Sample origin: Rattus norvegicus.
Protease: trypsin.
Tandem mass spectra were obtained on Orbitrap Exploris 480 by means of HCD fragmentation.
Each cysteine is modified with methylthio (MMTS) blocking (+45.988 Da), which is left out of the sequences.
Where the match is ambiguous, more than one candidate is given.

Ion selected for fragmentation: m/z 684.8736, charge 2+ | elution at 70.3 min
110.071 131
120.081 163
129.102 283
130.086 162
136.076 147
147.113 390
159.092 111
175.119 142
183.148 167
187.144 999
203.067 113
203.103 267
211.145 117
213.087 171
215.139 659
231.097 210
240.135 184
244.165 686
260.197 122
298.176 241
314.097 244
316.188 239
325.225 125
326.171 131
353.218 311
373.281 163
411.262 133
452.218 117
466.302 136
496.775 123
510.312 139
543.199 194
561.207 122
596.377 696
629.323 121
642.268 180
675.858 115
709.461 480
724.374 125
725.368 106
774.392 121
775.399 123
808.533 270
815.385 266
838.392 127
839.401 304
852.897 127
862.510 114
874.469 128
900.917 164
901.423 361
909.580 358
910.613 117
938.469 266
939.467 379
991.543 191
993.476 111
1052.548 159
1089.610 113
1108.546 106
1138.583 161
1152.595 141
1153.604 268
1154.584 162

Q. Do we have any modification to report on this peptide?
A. No modifications to list.

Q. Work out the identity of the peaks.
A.
147.11 → y1 +K
244.17 → y2 +P
596.38 → y6
709.46 → y7 +I
808.53 → y8 +V
909.58 → y9 +T
203.07 → b2 +DS
129.10 → y1-H2O
130.09 → y1-NH3
411.26 → y4-NH3
510.31 → y10-H2O^2
314.10 → b3-H2O
543.20 → b5-H2O
642.27 → b6-H2O
1108.55 → b11-NH3
675.86 → precursor-H2O^2
240.14 → int. PAA
353.22 → int. IPAA

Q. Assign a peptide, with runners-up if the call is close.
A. DSEQTVIPAAIPK - very high

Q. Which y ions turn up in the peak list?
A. y1, y2, y6, y7, y8 and y9.

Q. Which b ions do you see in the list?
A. b2.

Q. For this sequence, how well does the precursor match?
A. The error is +2.2 ppm, given a calculated m/z of 684.8721.